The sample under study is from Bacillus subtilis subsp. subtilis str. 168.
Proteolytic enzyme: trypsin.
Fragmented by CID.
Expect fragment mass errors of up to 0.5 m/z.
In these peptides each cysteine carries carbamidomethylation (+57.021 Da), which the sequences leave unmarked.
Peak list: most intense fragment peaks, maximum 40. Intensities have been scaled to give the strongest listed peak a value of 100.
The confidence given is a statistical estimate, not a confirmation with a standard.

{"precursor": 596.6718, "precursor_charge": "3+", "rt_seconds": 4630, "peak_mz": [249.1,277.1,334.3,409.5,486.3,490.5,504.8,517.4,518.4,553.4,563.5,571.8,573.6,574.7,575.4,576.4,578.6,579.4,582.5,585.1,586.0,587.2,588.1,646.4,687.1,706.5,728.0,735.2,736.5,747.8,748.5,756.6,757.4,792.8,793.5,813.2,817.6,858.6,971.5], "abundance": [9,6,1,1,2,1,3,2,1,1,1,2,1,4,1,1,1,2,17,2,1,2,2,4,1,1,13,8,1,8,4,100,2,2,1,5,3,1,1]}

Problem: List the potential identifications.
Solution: YLGPAREAIK[Carbamyl]ETVIGK
How sure: 0.90
Not ruled out: none

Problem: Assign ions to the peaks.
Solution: y5 (517.4), y6 (646.4), y7 (817.6), y14^2+ (756.6), y14^3+ (504.8), b2 (277.1), a2 (249.1)

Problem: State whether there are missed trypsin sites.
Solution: 1, on the C-terminal side of R6.

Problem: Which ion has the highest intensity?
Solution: Ion y14^2+ is the peak at m/z 756.6: the last 14 residues (GPAREAIKETVIGK), charge 2+.